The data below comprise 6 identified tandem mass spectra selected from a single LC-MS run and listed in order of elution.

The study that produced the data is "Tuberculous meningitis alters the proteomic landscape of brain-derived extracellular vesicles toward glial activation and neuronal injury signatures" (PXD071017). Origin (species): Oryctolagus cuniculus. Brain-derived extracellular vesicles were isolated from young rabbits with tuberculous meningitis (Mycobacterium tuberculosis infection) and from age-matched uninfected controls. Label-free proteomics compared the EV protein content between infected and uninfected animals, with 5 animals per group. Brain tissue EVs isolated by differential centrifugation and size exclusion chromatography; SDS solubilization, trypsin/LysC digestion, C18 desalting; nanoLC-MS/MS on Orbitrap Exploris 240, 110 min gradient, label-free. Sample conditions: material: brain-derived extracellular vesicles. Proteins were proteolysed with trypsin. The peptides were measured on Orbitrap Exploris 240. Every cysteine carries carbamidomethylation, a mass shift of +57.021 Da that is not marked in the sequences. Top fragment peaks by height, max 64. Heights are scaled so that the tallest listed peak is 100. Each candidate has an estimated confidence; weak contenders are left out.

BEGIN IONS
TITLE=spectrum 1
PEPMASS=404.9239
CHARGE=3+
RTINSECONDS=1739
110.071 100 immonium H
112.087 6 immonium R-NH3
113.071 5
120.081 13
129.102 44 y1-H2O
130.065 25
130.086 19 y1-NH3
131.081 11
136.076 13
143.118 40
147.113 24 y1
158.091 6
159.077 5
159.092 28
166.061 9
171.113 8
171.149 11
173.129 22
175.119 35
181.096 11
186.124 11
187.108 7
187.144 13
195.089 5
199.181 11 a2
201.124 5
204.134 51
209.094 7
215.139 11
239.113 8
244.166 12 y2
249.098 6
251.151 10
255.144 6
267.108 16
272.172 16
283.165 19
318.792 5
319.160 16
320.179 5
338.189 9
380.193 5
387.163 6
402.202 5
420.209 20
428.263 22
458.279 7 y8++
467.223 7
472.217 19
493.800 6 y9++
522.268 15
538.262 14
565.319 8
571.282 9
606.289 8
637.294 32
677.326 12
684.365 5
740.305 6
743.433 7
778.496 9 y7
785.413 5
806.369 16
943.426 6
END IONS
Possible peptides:
  LLAHIRPPAPK	0.99
Modifications: none; Theoretical neutral mass: 1211.7503 Da; Share of listed intensity explained: 25%; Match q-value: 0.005; Species: Oryctolagus cuniculus

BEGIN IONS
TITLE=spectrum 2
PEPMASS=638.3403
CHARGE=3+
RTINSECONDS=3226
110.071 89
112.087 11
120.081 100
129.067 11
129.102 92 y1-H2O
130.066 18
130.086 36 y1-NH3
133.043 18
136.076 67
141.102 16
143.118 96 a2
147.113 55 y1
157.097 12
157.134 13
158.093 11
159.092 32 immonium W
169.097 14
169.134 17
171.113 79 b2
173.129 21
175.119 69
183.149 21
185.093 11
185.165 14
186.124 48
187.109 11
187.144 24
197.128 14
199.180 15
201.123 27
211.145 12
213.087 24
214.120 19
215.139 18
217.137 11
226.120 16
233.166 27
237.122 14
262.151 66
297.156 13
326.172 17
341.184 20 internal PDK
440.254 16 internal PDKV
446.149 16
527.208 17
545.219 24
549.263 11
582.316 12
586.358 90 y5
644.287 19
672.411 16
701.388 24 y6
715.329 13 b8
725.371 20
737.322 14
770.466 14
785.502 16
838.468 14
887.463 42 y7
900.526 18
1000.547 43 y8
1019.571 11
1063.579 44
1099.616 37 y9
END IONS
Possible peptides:
  VAVGSDADVVIWDPDKVK	0.90
Modifications: none; Theoretical neutral mass: 1911.9942 Da; Share of listed intensity explained: 37%; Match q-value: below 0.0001

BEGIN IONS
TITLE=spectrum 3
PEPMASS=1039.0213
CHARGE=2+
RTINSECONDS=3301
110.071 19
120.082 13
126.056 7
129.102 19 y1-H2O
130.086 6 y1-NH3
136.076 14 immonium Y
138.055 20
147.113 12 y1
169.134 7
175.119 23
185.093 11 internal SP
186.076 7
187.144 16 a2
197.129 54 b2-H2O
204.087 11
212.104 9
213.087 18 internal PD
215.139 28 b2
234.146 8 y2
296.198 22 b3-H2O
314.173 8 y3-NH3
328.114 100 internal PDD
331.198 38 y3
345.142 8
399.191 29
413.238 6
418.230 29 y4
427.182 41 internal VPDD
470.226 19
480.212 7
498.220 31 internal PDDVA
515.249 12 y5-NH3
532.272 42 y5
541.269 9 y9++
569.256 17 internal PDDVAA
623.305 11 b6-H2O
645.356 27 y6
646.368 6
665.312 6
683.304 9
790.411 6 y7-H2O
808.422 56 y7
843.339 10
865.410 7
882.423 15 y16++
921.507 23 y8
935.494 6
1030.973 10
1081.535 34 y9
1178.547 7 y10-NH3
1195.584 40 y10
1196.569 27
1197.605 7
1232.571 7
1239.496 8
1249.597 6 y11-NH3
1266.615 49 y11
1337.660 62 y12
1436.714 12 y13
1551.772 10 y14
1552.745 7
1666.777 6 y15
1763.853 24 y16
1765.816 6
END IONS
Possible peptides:
  LTVPDDVAANCIYINSPSK	0.99
Modifications: only the fixed ones; Theoretical neutral mass: 2076.0198 Da; Share of listed intensity explained: 75%; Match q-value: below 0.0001; Species: Oryctolagus cuniculus

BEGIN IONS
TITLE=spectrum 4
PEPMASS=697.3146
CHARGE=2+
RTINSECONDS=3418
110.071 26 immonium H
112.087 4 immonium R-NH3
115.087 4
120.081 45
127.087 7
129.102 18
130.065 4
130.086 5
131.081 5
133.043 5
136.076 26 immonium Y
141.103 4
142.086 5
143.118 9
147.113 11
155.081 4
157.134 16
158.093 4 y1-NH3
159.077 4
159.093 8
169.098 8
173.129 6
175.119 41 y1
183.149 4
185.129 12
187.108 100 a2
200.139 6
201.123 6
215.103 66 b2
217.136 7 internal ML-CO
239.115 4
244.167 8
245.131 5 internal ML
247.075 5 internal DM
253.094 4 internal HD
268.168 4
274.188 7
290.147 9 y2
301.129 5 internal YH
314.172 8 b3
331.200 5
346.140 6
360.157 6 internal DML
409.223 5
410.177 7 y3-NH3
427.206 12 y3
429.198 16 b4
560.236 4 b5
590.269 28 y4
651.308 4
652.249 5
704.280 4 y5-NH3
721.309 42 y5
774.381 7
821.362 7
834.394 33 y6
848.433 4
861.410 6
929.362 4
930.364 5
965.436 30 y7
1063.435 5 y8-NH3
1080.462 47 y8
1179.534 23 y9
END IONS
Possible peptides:
  DVVDMLMYHDR	0.99
Modifications: none; Theoretical neutral mass: 1392.6166 Da; Share of listed intensity explained: 67%; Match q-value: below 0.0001; Species: Oryctolagus cuniculus

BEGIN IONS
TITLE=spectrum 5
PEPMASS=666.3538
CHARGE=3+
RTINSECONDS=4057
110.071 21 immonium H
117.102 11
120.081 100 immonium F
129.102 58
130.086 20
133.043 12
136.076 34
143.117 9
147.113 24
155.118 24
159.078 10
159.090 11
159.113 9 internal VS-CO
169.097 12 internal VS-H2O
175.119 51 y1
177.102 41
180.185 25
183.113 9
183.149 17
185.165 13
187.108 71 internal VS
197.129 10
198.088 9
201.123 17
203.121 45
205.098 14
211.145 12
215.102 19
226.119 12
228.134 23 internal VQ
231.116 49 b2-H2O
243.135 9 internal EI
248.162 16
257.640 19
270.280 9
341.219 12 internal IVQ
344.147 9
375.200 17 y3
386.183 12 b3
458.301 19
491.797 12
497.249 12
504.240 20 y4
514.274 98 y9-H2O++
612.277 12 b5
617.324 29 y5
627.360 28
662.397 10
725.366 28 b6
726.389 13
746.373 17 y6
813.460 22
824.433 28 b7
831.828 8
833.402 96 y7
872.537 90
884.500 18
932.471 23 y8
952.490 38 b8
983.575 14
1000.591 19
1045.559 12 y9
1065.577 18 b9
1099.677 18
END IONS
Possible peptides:
  FTHPEIVQLVSELEAER	0.90
Modifications: none; Theoretical neutral mass: 1996.0266 Da; Share of listed intensity explained: 50%; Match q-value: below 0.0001; Species: Oryctolagus cuniculus

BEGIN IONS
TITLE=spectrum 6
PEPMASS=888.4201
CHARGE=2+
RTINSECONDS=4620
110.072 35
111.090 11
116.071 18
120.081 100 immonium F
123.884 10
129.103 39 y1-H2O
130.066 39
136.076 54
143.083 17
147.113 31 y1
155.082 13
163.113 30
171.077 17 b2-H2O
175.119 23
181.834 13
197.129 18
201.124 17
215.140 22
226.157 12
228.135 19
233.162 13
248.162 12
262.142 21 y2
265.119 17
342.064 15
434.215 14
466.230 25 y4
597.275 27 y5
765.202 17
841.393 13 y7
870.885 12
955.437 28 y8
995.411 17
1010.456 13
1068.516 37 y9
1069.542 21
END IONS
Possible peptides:
  STSGFDIINMLMGFDK	0.90
Modifications: none; Theoretical neutral mass: 1774.8270 Da; Share of listed intensity explained: 40%; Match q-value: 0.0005; Species: Oryctolagus cuniculus